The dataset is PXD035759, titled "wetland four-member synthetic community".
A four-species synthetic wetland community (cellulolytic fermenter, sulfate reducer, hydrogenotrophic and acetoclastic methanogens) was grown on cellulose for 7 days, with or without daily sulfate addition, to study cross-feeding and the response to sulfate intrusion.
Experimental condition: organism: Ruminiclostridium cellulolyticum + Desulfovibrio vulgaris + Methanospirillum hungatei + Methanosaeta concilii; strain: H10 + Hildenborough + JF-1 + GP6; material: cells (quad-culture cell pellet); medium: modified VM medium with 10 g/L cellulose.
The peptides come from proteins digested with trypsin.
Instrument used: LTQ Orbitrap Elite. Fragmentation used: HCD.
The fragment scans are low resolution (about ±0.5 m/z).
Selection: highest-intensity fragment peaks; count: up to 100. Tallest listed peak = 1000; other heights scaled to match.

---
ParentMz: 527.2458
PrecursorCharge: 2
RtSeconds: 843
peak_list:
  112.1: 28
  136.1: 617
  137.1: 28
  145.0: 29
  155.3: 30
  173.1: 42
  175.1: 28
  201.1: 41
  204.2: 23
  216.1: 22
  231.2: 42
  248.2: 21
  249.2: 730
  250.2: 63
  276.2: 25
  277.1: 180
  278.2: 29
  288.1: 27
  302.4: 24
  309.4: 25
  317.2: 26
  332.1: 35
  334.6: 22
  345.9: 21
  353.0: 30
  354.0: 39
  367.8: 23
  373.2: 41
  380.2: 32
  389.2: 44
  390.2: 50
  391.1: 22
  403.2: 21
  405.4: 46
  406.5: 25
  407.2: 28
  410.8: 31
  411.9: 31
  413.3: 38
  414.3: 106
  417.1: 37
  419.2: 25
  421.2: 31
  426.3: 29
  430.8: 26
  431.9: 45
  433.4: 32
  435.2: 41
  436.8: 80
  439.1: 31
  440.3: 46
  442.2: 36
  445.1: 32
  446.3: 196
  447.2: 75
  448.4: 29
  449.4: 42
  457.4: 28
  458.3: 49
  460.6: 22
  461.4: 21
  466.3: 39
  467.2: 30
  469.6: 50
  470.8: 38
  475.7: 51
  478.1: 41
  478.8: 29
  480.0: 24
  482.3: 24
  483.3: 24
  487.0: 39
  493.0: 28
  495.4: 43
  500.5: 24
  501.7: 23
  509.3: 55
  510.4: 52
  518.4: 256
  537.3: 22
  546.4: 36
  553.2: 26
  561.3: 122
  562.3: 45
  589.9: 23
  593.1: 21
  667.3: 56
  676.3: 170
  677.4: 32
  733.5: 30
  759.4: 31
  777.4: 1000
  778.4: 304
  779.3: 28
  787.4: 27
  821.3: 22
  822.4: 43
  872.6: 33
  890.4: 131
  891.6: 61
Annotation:
ion	m/z
y1	175.1
a2	249.2
b2	277.1
y3	317.2
y8-H2O++	436.8
y4	446.3
y4 isotope	447.2
precursor-H2O++	518.4
y5	561.3
y5 isotope	562.3
y6	676.3
y6 isotope	677.4
y7-H2O	759.4
y7	777.4
y7 isotope	778.4
y8	890.4
y8 isotope	891.6
Ranked matches:
  YLTDDEAAR [near certain, 99%]
Molecular formula: C44H68N12O18
Monoisotopic mass: 1052.4775 Da
Precursor mass error: -0.4 ppm
Bonds covered: 7 of 8
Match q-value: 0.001
From protein: Class II aldolase/adducin family protein (Ccel_1290, B8I0S1)
Organism: Ruminiclostridium cellulolyticum
Measured neutral mass: 1052.477 Da
Order taken from the database: none